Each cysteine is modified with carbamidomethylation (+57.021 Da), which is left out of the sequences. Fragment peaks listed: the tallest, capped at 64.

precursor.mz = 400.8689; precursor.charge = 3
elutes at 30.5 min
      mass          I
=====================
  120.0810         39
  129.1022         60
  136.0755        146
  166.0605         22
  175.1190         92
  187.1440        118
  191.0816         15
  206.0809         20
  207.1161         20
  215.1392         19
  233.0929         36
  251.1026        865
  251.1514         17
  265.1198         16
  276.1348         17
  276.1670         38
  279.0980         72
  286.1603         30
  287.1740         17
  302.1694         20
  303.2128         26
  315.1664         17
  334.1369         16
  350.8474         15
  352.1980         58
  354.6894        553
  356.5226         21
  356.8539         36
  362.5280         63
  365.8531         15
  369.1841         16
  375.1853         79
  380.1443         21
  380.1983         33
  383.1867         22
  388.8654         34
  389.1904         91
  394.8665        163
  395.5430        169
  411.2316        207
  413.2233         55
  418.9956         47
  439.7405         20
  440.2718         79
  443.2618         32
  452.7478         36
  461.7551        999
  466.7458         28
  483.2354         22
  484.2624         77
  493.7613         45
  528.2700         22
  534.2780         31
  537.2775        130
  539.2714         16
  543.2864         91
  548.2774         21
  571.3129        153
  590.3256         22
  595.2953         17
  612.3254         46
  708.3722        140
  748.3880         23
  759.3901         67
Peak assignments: 175.12 = y1, 303.21 = y2, 440.27 = y3, 571.31 = y4, 286.16 = y4²⁺, 708.37 = y5, 354.69 = y5²⁺, 411.23 = y6²⁺, 461.76 = y7²⁺, 543.29 = y8²⁺, 362.53 = y8³⁺, 279.10 = b2, 380.14 = b3, 452.75 = y7-H2O²⁺, 534.28 = y8-H2O²⁺, 251.10 = a2, 394.87 = prec-H2O³⁺, 187.14 = int. TI-CO, 215.14 = int. TI, 251.15 = int. IH, 265.12 = int. YT, 352.20 = int. TIH, 483.24 = int. TIHM, 136.08 = imm. Y
Putative peptide: DYTIHMHKR
Match probability: 0.99
Molecular formula: C52H81N17O14S
Precursor error: -1.7 ppm
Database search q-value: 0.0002

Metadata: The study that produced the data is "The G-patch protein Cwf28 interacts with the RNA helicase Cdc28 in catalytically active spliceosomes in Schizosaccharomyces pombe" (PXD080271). Sample organism: Schizosaccharomyces pombe. The sample: strain: h- cwf28-TAP::KanMX4; genotype: Cwf28 C-terminally TAP-tagged; material: tandem affinity purification eluate from cells; treatment: bait: Cwf28-TAP; medium: YE + 5S, 32 °C; extract: tandem affinity purification, tryptic digest. The peptides come from proteins digested with trypsin. The fragmentation method was HCD, and the measurements were made on LTQ Orbitrap Elite.